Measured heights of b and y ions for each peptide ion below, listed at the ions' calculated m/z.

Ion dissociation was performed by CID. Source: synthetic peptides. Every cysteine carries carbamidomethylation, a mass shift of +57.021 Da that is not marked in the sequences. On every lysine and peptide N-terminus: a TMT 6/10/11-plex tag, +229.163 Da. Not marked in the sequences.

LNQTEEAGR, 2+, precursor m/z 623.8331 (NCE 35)
[1072.547, 30.0] = b8+
[1015.526, 28.0] = b7+
[944.489, 100.0] = b6+
[904.412, 71.0] = y8+
[815.446, 73.0] = b5+
[790.369, 11.0] = y7+
[686.403, 22.0] = b4+
[662.310, 13.0] = y6+
[585.356, 27.0] = b3+
[561.263, 9.0] = y5+
[457.297, 20.0] = b2+
[432.220, 54.0] = y4+
[343.254, 27.0] = b1+
[303.178, 58.0] = y3+
[232.140, 3.0] = y2+
[175.119, 2.0] = y1+

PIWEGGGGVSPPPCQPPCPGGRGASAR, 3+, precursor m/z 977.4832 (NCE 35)
[1748.863, 8.0] = b15+
[1664.774, 1.1] = y16+
[1567.722, 1.1] = y15+
[1378.665, 33.0] = b26++
[1363.721, 4.5] = b12+
[1343.147, 10.2] = b25++
[1310.638, 3.4] = y13+
[1302.613, 21.6] = y26++
[1299.631, 3.4] = b24++
[1266.668, 2.3] = b11+
[1264.112, 2.3] = b23++
[1246.071, 100.0] = y25++
[1235.602, 4.5] = b22++
[1182.580, 10.2] = y12+
[1169.615, 61.4] = b10+
[1153.032, 25.0] = y24++
[1088.510, 95.5] = y23++
[1085.527, 5.7] = y11+
[1082.583, 18.2] = b9+
[1060.000, 18.2] = y22++
[1031.489, 5.7] = y21++
[1002.978, 2.3] = y20++
[988.474, 2.3] = y10+
[983.515, 13.6] = b8+
[926.493, 12.5] = b7+
[924.933, 26.1] = y18++
[881.417, 68.2] = y17++
[869.472, 8.0] = b6+
[832.891, 17.0] = y16++
[828.443, 9.1] = y9+
[812.450, 14.8] = b5+
[784.364, 12.5] = y15++
[755.429, 34.1] = b4+
[735.838, 2.3] = y14++
[731.391, 2.3] = y8+
[655.823, 5.7] = y13++
[626.386, 15.9] = b3+
[617.348, 3.4] = y6+
[591.793, 28.4] = y12++
[543.267, 1.1] = y11++
[494.741, 1.1] = y10++
[461.247, 3.4] = y5+
[440.307, 19.3] = b2+
[414.725, 3.4] = y9++
[404.225, 2.3] = y4+
[327.223, 1.1] = b1+
[309.178, 1.1] = y6++

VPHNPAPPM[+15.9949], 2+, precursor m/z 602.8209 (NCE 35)
[942.536, 2.0] = b7+
[876.403, 4.0] = y8+
[845.483, 100.0] = b6+
[677.393, 13.0] = b4+
[642.292, 3.0] = y6+
[563.350, 6.0] = b3+
[528.249, 7.0] = y5+
[520.298, 2.0] = b8++
[471.772, 5.0] = b7++
[423.245, 9.0] = b6++
[387.727, 1.0] = b5++
[360.159, 74.0] = y3+
[339.200, 3.0] = b4++
[329.239, 3.0] = b1+
[263.106, 7.0] = y2+

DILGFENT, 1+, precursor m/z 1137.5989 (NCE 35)
[1018.541, 82.0] = b7+
[904.498, 100.0] = b6+
[793.409, 3.0] = y7+
[775.455, 83.0] = b5+
[680.325, 1.0] = y6+
[628.387, 66.0] = b4+
[571.365, 68.0] = b3+
[458.281, 47.0] = b2+
[345.197, 29.0] = b1+

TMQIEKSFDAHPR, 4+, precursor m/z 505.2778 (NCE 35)
[832.444, 2.3] = b5+
[829.395, 14.9] = y7+
[805.437, 13.8] = b10++
[778.923, 1.1] = y11++
[769.918, 35.6] = b9++
[742.363, 17.2] = y6+
[714.893, 42.5] = y10++
[712.405, 9.2] = b8++
[703.401, 19.5] = b4+
[658.351, 91.9] = y9++
[638.870, 44.8] = b7++
[615.331, 14.9] = b12+++
[595.295, 100.0] = y5+
[593.830, 80.5] = y8++
[590.317, 77.0] = b3+
[582.980, 24.1] = b11+++
[563.298, 2.3] = y12+++
[519.618, 1.1] = y11+++
[480.268, 50.6] = y4+
[476.931, 25.3] = y10+++
[462.258, 37.9] = b2+
[439.237, 21.8] = y9+++
[415.201, 20.7] = y7++
[409.231, 14.9] = y3+
[396.223, 8.0] = y8+++
[371.685, 12.6] = y6++
[331.218, 6.9] = b1+
[298.151, 5.7] = y5++
[272.172, 33.3] = y2+
[248.126, 13.8] = y6+++
[240.638, 25.3] = y4++
[205.119, 4.6] = y3++
[175.119, 12.6] = y1+

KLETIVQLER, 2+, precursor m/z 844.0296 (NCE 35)
[1512.940, 64.0] = b9+
[1383.898, 15.0] = b8+
[1270.813, 24.0] = b7+
[1142.755, 37.0] = b6+
[1100.631, 60.0] = y9+
[1043.687, 29.0] = b5+
[987.547, 26.0] = y8+
[930.602, 14.0] = b4+
[858.504, 50.0] = y7+
[829.555, 55.0] = b3+
[757.457, 40.0] = y6+
[756.974, 53.0] = b9++
[700.512, 18.0] = b2+
[692.452, 39.0] = b8++
[644.373, 15.0] = y5+
[635.910, 100.0] = b7++
[587.428, 42.0] = b1+
[571.881, 39.0] = b6++
[545.304, 12.0] = y4+
[522.347, 17.0] = b5++
[417.246, 4.0] = y3+
[379.232, 1.0] = y6++
[304.162, 3.0] = y2+

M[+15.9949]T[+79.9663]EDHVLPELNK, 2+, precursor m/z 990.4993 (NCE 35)
[1604.723, 4.0] = b11+
[1603.793, 1.0] = y11+
[1422.779, 14.0] = y10+
[1377.596, 2.0] = b9+
[1293.736, 8.0] = y9+
[1178.709, 29.0] = y8+
[1151.500, 100.0] = b7+
[1041.651, 8.0] = y7+
[1038.417, 7.0] = b6+
[942.582, 74.0] = y6+
[939.348, 6.0] = b5+
[829.498, 51.0] = y5+
[802.865, 7.0] = b11++
[802.289, 43.0] = b4+
[745.844, 1.0] = b10++
[732.445, 3.0] = y4+
[689.302, 6.0] = b9++
[687.262, 4.0] = b3+
[647.372, 3.0] = y9++
[624.780, 9.0] = b8++
[603.403, 11.0] = y3+
[576.254, 5.0] = b7++
[558.220, 6.0] = b2+
[490.319, 4.0] = y2+
[471.795, 1.0] = y6++
[377.206, 3.0] = b1+
[376.276, 11.0] = y1+

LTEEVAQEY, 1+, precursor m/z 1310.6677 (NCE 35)
[1129.594, 100.0] = b8+
[1000.551, 66.0] = b7+
[872.493, 51.0] = b6+
[801.456, 56.0] = b5+
[702.387, 50.0] = b4+
[573.345, 14.0] = b3+
[444.302, 4.0] = b2+

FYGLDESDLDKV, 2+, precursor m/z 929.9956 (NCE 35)
[1482.753, 23.0] = y11+
[1384.647, 84.0] = b10+
[1319.689, 20.0] = y10+
[1269.620, 8.0] = b9+
[1262.668, 4.0] = y9+
[1156.536, 64.0] = b8+
[1149.584, 19.0] = y8+
[1041.509, 6.0] = b7+
[1034.557, 59.0] = y7+
[954.477, 20.0] = b6+
[905.514, 23.0] = y6+
[871.456, 42.0] = b11++
[825.434, 98.0] = b5+
[818.482, 7.0] = y5+
[741.880, 62.0] = y11++
[710.407, 18.0] = b4+
[703.455, 61.0] = y4+
[660.348, 3.0] = y10++
[597.323, 15.0] = b3+
[590.371, 8.0] = y3+
[540.302, 14.0] = b2+
[517.782, 3.0] = y7++
[475.344, 100.0] = y2+
[377.239, 20.0] = b1+

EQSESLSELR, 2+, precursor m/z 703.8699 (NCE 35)
[1232.621, 20.0] = b9+
[1119.537, 100.0] = b8+
[1048.527, 23.0] = y9+
[990.494, 17.0] = b7+
[920.468, 15.0] = y8+
[903.462, 22.0] = b6+
[833.436, 8.0] = y7+
[790.378, 17.0] = b5+
[617.362, 6.0] = y5+
[574.303, 15.0] = b3+
[504.278, 5.0] = y4+
[487.271, 25.0] = b2+
[417.246, 3.0] = y3+
[359.213, 23.0] = b1+
[288.203, 68.0] = y2+

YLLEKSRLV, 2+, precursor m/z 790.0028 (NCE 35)
[1348.835, 1.0] = b7+
[1192.734, 2.0] = b6+
[1186.772, 29.0] = y8+
[1105.702, 6.0] = b5+
[1073.688, 25.0] = y7+
[960.604, 20.0] = y6+
[831.561, 33.0] = y5+
[748.444, 25.0] = b4+
[731.463, 31.0] = b8++
[674.921, 100.0] = b7++
[619.402, 14.0] = b3+
[596.871, 8.0] = b6++
[593.890, 2.0] = y8++
[553.355, 5.0] = b5++
[537.348, 4.0] = y7++
[506.318, 20.0] = b2+
[480.806, 2.0] = y6++
[474.303, 7.0] = y4+
[416.284, 7.0] = y5++
[393.234, 24.0] = b1+
[387.271, 3.0] = y3+

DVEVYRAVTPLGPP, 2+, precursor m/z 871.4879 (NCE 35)
[1529.853, 36.0] = b12+
[1472.831, 8.0] = b11+
[1397.779, 21.0] = y13+
[1298.710, 14.0] = y12+
[1262.694, 33.0] = b9+
[1169.668, 15.0] = y11+
[1161.646, 21.0] = b8+
[1070.599, 14.0] = y10+
[1062.578, 6.0] = b7+
[991.541, 7.0] = b6+
[907.536, 10.0] = y9+
[835.440, 19.0] = b5+
[813.956, 74.0] = b13++
[765.430, 100.0] = b12++
[751.435, 6.0] = y8+
[736.919, 63.0] = b11++
[699.393, 7.0] = y13++
[680.398, 8.0] = y7+
[672.377, 18.0] = b4+
[649.859, 3.0] = y12++
[631.851, 17.0] = b9++
[581.329, 17.0] = y6+
[573.308, 20.0] = b3+
[531.793, 1.0] = b7++
[480.282, 19.0] = y5+
[454.272, 1.0] = y9++
[444.266, 5.0] = b2+
[383.229, 2.0] = y4+
[345.197, 31.0] = b1+
[270.145, 5.0] = y3+